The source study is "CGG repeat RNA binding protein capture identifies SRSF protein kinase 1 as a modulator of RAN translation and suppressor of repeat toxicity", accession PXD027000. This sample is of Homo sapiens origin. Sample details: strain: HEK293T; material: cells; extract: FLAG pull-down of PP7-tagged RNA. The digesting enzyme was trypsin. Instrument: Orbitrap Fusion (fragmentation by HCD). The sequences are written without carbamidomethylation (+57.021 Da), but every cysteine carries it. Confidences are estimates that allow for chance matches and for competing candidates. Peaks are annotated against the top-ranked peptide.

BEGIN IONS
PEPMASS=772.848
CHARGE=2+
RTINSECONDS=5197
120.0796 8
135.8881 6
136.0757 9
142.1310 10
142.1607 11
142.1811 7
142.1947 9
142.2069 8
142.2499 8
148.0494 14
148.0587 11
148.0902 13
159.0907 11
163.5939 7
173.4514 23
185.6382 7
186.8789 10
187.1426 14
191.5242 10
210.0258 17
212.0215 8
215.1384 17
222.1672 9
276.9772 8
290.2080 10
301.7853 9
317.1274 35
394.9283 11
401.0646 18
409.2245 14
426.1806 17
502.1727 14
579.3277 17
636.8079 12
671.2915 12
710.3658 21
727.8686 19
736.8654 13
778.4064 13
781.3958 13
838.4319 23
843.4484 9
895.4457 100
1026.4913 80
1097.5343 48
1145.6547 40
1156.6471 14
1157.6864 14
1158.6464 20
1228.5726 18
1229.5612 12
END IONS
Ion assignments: y3 +NNR[+6.0201] 409.2245; y5 +GI 579.3277; y6 +M 710.3658; y7 +A 781.3958; y8 +G 838.4319; y9 +G 895.4457; y10 +M 1026.4913; y11 +A 1097.5343; y12 +M 1228.5726; b3 +MGQ 317.1274; b5-NH3 502.1727
Peptide matches: {"MGQMAMGGAMGINNR[+6.0201]": "confident, 99%"}
Modifications: a heavy SILAC label on R15
Chemical formula: C53[13C]6H103N21O19S4
Calculated mass: 1543.6823 Da
Share of listed intensity explained: 43%
Bonds covered: 9 of 14
Protein match: Non-POU domain-containing octamer-binding protein (NONO, Q15233)
Taxon: Homo sapiens